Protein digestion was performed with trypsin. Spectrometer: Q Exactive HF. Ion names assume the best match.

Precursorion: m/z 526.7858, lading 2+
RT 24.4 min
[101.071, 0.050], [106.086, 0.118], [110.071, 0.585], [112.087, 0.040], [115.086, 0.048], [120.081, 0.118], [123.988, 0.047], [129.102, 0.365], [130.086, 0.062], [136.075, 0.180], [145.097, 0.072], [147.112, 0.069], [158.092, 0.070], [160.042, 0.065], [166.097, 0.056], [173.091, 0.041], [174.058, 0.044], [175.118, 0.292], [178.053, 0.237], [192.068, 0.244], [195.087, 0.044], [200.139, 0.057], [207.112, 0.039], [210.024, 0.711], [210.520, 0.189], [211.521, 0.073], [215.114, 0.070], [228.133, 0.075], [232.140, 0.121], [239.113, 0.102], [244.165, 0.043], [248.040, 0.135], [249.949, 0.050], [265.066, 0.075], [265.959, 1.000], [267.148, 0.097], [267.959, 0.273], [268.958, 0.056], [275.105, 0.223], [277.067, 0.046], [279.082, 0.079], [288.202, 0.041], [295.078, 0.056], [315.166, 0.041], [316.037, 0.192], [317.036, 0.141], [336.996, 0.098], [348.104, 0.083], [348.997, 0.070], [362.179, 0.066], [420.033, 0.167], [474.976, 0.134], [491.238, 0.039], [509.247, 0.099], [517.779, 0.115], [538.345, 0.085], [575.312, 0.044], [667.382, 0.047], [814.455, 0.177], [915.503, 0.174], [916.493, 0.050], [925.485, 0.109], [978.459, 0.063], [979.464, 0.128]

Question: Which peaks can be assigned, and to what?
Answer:
y_1 +R 175.118
y_2 +L 288.202
y_4 +HL 538.345
y_5 +E 667.382
y_6 +F 814.455
y_7 +T 915.503
b_2 +HT 239.113
y_1-NH3 158.092
precursor-H2O++ 517.779
imm. H 110.071
imm. R-NH3 112.087
imm. F 120.081

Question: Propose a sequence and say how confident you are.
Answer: HTFEHLLR
P(correct): 99%

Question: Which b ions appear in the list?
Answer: b2.

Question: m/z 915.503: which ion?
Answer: Peak at m/z 915.503, assigned y_7: the last 7 residues (TFEHLLR), charge 1+.

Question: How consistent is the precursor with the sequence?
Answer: Calculated m/z: 526.7854; error: +0.7 ppm.

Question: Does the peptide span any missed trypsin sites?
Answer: No.